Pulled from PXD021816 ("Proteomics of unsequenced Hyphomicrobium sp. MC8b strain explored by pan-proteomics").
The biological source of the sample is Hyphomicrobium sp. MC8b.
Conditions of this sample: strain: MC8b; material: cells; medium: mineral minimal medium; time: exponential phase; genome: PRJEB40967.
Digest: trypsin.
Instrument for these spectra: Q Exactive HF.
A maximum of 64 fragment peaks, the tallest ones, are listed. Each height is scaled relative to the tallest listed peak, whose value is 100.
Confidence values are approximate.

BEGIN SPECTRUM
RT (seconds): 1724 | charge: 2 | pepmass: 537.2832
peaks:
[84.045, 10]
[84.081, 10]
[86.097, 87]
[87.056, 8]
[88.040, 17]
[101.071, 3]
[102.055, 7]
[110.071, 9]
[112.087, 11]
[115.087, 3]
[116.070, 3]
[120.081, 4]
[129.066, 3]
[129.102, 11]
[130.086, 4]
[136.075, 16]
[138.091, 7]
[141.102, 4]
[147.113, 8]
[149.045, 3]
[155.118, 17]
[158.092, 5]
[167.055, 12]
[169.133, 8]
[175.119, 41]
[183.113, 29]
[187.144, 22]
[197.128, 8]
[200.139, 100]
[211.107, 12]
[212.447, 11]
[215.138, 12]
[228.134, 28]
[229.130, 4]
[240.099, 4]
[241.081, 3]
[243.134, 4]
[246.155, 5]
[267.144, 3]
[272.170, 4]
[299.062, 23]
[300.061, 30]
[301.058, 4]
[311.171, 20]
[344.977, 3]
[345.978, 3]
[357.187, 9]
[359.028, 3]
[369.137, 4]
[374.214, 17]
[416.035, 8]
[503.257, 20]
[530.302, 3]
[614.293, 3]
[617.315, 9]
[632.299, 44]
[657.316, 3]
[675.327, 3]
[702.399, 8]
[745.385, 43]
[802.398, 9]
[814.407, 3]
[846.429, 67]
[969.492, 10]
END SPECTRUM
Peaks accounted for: 175.119 is y1+, 246.155 is y2+, 374.214 is y3+, 503.257 is y4+, 632.299 is y5+, 745.385 is y6+, 846.429 is y7+, 228.134 is b2+, 158.092 is y1-NH3+, 229.130 is y2-NH3+, 357.187 is y3-NH3+, 614.293 is y5-H2O+, 211.107 is b2-NH3+, 311.171 is b3-H2O+, 87.056 is a1+, 200.139 is a2+, 187.144 is internal-LT-CO, 197.128 is internal-LT-H2O, 215.138 is internal-LT, 243.134 is internal-IE, 84.045 is Imm-E-H2O, 86.097 is Imm-L/I, 101.071 is Imm-Q, 102.055 is Imm-E, 112.087 is Imm-R-NH3
Proposed sequence: NLTIEEQAR (0.99)
Modifications: none | Formula: C44H76N14O17 | Theoretical neutral mass: 1072.5513 Da | Mass error: +0.5 ppm | Matched intensity: 65% | Bonds covered: 7 of 8 | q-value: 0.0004